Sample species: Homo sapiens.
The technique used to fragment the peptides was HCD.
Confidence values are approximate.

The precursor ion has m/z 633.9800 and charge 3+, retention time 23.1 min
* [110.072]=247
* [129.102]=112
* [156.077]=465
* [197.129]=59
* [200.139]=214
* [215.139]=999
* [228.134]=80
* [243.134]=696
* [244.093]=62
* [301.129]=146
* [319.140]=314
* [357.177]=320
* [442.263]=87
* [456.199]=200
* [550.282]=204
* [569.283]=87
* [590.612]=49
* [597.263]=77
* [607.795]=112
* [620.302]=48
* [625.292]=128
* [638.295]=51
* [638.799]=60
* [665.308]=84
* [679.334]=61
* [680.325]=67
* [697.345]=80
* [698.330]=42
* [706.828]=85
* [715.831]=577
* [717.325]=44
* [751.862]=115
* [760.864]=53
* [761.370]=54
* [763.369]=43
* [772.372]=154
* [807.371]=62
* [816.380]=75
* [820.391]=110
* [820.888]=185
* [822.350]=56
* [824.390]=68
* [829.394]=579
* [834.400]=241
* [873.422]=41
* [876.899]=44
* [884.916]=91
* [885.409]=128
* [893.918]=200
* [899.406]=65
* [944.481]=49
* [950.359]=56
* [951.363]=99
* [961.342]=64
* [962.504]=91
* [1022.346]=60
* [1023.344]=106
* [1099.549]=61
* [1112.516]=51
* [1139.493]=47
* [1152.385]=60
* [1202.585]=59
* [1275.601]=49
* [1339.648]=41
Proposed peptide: LENITDDHKHQIHYH (probable, 90%)
PTMs: none
Calculated monoisotopic mass: 1898.9024 Da
Error: +8.3 ppm
Intensity explained: 75%
Protein's organism: Homo sapiens
Precursor neutral mass: 1898.918 Da
Peaks accounted for:
y1 +H 156.077
y2 +Y 319.140
y3 +H 456.199
y4 +I 569.283
y5 +Q 697.345
y6 +H 834.400
y7 +K 962.504
y8 +H 1099.549
y8²⁺ 550.282
y9²⁺ +D 607.795
y10²⁺ +D 665.308
y11²⁺ +T 715.831
y12²⁺ +I 772.372
y13²⁺ +N 829.394
y14²⁺ +E 893.918
b2 +LE 243.134
b3 +N 357.177
y2-H2O 301.129
y11-H2O²⁺ 706.828
y12-H2O²⁺ 763.369
y13-H2O²⁺ 820.391
y13-NH3²⁺ 820.888
y14-H2O²⁺ 884.916
y14-NH3²⁺ 885.409
a2 215.139
internal NI-CO 200.139
internal NI 228.134
internal EN 244.093
H immonium 110.072